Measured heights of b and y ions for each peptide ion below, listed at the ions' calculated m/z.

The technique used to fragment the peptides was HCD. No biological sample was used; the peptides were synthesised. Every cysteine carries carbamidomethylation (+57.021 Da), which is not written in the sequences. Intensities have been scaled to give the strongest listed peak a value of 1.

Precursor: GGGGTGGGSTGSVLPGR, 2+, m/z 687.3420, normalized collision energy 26
115.05 0.01 (b2)
172.07 0.01 (b3)
175.12 0.02 (y1)
229.09 0.03 (b4)
232.14 0.04 (y2)
329.19 1.00 (y3)
330.14 0.09 (b5)
387.16 0.03 (b6)
442.28 0.26 (y4)
444.18 0.02 (b7)
494.26 0.01 (y11++)
501.21 0.01 (b8)
522.78 0.02 (y12++)
541.35 0.05 (y5)
573.30 0.05 (y13++)
588.24 0.02 (b9)
601.81 0.03 (y14++)
628.38 0.05 (y6)
630.32 0.03 (y15++)
658.83 0.01 (y16++)
685.40 0.17 (y7)
689.28 0.01 (b10)
746.31 0.01 (b11)
786.45 0.12 (y8)
833.34 0.01 (b12)
873.48 0.09 (y9)
930.50 0.12 (y10)
932.41 0.03 (b13)
987.52 0.16 (y11)
1044.54 0.26 (y12)
1142.54 0.01 (b15)
1145.59 0.02 (y13)
1199.57 0.01 (b16)
1202.61 0.01 (y14)

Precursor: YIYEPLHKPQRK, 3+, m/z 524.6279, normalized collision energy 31
147.11 0.01 (y1)
277.15 0.12 (b2)
303.21 0.01 (y2)
328.71 0.01 (y5++)
397.24 0.06 (y6++)
440.22 0.01 (b3)
453.79 0.01 (y7++)
502.31 0.50 (y8++)
528.33 0.16 (y4)
566.83 0.07 (y9++)
569.26 0.01 (b4)
648.36 1.00 (y10++)
656.42 0.07 (y5)
704.91 0.14 (y11++)
793.48 0.05 (y6)
906.56 0.01 (y7)
1003.62 0.05 (y8)
1132.66 0.01 (y9)

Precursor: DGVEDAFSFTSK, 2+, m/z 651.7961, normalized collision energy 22
147.11 0.15 (y1)
173.06 0.08 (b2)
234.14 0.09 (y2)
272.12 0.73 (b3)
335.19 0.15 (y3)
401.17 0.27 (b4)
482.26 0.12 (y4)
516.19 0.09 (b5)
565.77 0.14 (y10++)
569.29 0.33 (y5)
587.23 0.18 (b6)
716.36 0.43 (y6)
787.40 0.30 (y7)
902.43 0.56 (y8)
1031.47 1.00 (y9)